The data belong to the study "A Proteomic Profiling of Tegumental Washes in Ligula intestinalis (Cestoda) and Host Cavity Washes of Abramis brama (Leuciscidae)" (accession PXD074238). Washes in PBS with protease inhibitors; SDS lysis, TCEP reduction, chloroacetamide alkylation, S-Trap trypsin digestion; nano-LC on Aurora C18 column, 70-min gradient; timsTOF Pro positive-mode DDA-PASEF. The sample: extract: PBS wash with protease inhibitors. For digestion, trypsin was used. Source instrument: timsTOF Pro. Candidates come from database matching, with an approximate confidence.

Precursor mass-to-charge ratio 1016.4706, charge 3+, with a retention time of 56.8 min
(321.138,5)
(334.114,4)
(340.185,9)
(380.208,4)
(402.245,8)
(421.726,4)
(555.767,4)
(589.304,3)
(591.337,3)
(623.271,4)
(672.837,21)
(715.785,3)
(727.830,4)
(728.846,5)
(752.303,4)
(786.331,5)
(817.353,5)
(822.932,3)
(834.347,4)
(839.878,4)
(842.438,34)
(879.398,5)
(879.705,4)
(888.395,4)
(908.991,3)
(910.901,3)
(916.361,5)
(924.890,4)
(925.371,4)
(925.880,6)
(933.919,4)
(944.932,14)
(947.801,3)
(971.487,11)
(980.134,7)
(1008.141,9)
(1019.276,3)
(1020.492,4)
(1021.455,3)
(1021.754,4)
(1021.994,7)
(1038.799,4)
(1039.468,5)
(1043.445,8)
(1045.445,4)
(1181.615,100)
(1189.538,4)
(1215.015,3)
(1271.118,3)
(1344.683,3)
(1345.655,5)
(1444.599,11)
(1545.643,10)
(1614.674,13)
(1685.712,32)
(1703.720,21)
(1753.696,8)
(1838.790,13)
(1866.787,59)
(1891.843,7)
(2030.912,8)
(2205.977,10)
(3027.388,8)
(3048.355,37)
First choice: EHNQNFC[+57.0215]ILQC[+57.0215]TSAYPLEPEDVNLR 0.90
Theoretical neutral mass: 3046.3913 Da; Error: -0.4 ppm; Share of listed intensity explained: 62%; Backbone bonds with an ion: 8 of 24; Neutral mass: 3046.390 Da
Identified fragments: [(340.185, "internal-PLE"), (402.245, "y3"), (421.726, "y7++"), (672.837, "y11++"), (752.303, "b6-H2O"), (842.438, "y7"), (924.890, "b15-H2O++"), (925.371, "b15-NH3++"), (925.880, "b15-NH3++ 13C"), (971.487, "y8"), (1043.445, "b8"), (1181.615, "y10"), (1344.683, "y11"), (1444.599, "b11"), (1545.643, "b12"), (1614.674, "b13-H2O"), (1685.712, "b14-H2O"), (1703.720, "b14"), (1838.790, "a15"), (1866.787, "b15"), (2205.977, "b18")]